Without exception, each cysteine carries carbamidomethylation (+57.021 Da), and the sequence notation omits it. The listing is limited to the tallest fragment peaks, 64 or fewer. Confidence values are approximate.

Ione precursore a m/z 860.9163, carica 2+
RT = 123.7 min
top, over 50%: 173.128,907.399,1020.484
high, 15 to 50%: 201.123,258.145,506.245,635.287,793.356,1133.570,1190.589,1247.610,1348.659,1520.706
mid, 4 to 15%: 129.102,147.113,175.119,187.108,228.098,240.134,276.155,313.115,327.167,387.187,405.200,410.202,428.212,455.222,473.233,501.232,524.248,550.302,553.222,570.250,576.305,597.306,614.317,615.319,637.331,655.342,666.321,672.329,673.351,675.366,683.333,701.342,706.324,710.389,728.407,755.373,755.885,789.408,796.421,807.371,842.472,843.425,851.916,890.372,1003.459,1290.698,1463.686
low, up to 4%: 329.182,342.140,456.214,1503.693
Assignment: SIGS(+27.99)TGGLLNSAETEEK, 70%; or SIGST(+27.99)GGLLNSAETEEK, 15%
The doubt is over which residue is modified.
Observed mass: 1719.818 Da
What each peak is for the first candidate: a2 = 173.13, y9 = 1020.48, y8 = 907.40, y15 = 1520.71, y12 = 1247.61, b2 = 201.12, y7 = 793.36, y11 = 1190.59, y4 = 506.25, b3 = 258.15, y13 = 1348.66, y10 = 1133.57, y5 = 635.29, y6 = 706.32, b7-H2O = 570.25, b8-H2O = 683.33, y2 = 276.16, y14 = 1463.69, a8 = 673.35, y9-NH3 = 1003.46, y8-NH3 = 890.37, y3-H2O = 387.19, y1-H2O = 129.10, y1 = 147.11, y3 = 405.20, b3-H2O = 240.13, prec-H2O++ = 851.92, b8 = 701.34, b9-H2O = 796.42, y13-NH3++ = 666.32, int TGGL = 329.18, y15-NH3 = 1503.69

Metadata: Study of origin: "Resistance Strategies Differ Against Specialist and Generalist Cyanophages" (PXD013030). The proteins were cleaved with trypsin. These are HCD spectra acquired on Q Exactive.